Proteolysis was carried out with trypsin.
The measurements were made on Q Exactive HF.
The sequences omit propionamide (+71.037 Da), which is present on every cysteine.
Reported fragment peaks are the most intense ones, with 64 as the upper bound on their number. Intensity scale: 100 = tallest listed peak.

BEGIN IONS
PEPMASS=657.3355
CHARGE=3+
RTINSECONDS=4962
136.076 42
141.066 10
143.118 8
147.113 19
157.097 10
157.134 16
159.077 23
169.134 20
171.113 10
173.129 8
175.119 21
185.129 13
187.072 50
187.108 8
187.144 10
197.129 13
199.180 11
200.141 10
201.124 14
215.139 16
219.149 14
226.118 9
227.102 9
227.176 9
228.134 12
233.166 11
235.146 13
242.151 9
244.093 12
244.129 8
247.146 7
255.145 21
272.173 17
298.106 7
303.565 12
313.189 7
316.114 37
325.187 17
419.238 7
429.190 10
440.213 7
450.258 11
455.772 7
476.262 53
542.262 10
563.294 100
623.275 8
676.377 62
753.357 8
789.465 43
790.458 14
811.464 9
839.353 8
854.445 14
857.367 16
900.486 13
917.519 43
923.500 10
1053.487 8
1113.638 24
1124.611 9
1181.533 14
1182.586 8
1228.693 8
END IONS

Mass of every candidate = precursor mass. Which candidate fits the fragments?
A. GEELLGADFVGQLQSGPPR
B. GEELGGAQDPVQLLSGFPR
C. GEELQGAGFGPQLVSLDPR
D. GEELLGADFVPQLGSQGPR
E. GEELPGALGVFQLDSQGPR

Answer: B
How many b and y ions does each candidate match? 5 for A, 14 for B, 6 for C, 5 for D and 6 for E.

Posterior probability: 99%
Interpreted peaks:
int(LG-CO): 143.12
a2: 159.08
int(PV-CO): 169.13
int(LG): 171.11
int(LS-CO): 173.13
y1: 175.12
b2: 187.07
int(PV): 197.13
int(LL-CO): 199.18
int(VQ-CO): 200.14
int(LS): 201.12
int(LL): 227.18
int(VQ): 228.13
int(QL): 242.15
int(QD): 244.09
y2-NH3: 255.15
y2: 272.17
b3-H2O: 298.11
b3: 316.11
int(PVQ): 325.19
y3: 419.24
int(QDPV): 440.21
y8-H2O(2+): 450.26
y4: 476.26
y5: 563.29
y6: 676.38
y7: 789.47
b9-H2O: 839.35
b9: 857.37
y8-NH3: 900.49
y8: 917.52
b11: 1053.49
y10: 1113.64
b12: 1181.53